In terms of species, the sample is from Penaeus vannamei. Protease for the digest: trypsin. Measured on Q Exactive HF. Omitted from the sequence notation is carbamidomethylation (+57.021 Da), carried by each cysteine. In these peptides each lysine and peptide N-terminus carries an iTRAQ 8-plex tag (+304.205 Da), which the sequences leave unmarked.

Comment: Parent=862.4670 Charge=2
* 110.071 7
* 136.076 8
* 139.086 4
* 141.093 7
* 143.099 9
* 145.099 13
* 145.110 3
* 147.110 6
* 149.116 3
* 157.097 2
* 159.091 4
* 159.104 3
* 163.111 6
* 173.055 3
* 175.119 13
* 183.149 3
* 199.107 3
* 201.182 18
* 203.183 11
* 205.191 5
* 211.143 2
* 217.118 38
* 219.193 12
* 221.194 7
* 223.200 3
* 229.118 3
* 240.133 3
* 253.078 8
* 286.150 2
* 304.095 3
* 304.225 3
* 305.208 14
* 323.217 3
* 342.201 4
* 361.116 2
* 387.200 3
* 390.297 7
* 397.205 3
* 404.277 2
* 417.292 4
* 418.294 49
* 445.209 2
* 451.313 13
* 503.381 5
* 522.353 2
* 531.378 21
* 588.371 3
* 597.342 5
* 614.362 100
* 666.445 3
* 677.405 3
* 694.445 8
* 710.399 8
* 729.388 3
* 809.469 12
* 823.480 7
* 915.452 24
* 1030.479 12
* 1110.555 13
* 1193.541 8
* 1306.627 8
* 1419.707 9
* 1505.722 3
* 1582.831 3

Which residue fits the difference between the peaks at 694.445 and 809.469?
Observed 115.024, residue mass 115.027, matched to asparagine (N) with deamidation.

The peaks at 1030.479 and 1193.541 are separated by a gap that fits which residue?
The peaks are 163.062 apart, matching tyrosine (Y) with residue mass 163.063.

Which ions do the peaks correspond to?
175.12 (y1+); 614.36 (y5+); 729.39 (y6+); 915.45 (y8+); 1030.48 (y9+); 1193.54 (y10+); 1306.63 (y11+); 418.29 (b1+); 531.38 (b2+); 694.45 (b3+); 809.47 (b4+); 1110.56 (b7+); 286.15 (y2-NH3+); 387.20 (y3-NH3+); 390.30 (a1+); 503.38 (a2+); 666.45 (a3+); 173.06 (int N(+0.98)G); 183.15 (int PL-CO); 211.14 (int PL); 136.08 (immonium Y)

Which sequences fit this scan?
LLYN(+0.98)GEDPLTQR
Match probability: 0.99

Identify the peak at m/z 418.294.
Ion b1+ is the peak at m/z 418.294: the first residue (L), charge 1+.

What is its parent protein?
Putative mitochondrial amidoxime reducing component 2 (C7M84_017968, A0A423SIZ5), residues 89 to 100.

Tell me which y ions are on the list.
y1, y5, y6, y8, y9, y10 and y11.

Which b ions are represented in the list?
b1, b2, b3, b4 and b7.